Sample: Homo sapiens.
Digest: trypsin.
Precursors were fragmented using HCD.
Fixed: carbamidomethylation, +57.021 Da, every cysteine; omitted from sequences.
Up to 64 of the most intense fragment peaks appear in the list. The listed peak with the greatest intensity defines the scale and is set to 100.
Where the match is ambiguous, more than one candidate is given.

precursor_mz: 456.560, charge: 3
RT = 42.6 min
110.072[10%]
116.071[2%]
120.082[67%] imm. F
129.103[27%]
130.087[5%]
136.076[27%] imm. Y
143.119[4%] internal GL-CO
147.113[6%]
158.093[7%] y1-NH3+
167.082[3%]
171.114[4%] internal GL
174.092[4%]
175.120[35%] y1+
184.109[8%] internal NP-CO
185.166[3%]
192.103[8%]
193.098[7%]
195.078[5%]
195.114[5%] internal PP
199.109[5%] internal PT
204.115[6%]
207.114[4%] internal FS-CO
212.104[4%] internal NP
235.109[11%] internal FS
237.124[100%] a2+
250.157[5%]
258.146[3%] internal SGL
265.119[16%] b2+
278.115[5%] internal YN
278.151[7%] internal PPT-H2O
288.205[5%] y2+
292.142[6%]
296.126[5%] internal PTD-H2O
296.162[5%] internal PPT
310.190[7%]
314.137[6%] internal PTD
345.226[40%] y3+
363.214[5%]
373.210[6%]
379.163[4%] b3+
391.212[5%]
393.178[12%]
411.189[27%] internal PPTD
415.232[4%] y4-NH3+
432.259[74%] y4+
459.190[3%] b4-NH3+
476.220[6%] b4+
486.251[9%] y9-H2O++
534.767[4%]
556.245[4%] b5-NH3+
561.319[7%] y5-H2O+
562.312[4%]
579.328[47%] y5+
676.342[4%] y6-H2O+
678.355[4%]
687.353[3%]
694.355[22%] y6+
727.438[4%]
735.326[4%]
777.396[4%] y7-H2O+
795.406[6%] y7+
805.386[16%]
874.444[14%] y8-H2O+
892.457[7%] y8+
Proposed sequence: TYNPPTDFSGLR, probability 99%
Molecular formula: C61H90N16O20
Share of listed intensity explained: 78%
Bonds covered: 10 of 11
Protein: Zinc finger FYVE domain-containing protein 1 (ZFYVE1, Q9HBF4)
Residues: 364-375
Measured neutral mass: 1366.658 Da
Order taken from the database: T1-Y2